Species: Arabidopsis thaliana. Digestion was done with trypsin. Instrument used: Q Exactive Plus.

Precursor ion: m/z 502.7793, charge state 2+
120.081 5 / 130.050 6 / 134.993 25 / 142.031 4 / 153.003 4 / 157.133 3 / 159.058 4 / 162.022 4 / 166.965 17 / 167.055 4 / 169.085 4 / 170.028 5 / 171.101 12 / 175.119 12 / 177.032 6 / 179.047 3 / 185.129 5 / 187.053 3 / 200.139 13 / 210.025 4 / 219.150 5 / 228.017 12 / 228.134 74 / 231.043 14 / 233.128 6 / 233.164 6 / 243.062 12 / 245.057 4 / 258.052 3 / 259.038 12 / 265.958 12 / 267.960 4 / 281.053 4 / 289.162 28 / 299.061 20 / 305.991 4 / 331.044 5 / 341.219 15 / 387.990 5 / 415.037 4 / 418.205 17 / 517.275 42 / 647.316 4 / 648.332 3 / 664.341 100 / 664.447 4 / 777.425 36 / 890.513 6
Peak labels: 120.081 = immonium F, 175.119 = y(1), 200.139 = a(2), 228.134 = b(2), 289.162 = y(2), 341.219 = b(3), 418.205 = y(3), 647.316 = y(5)-NH3, 664.341 = y(5), 777.425 = y(6), 890.513 = y(7)
Proposed peptides:
1. NLLVFENR (high)
2. NLLFVENR (very low)
Two adjacent residues could be the other way round.
PTMs: none; Theoretical neutral mass: 1003.5451 Da; Mass error: -1.0 ppm; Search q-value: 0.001; Order taken from the database: V4-F5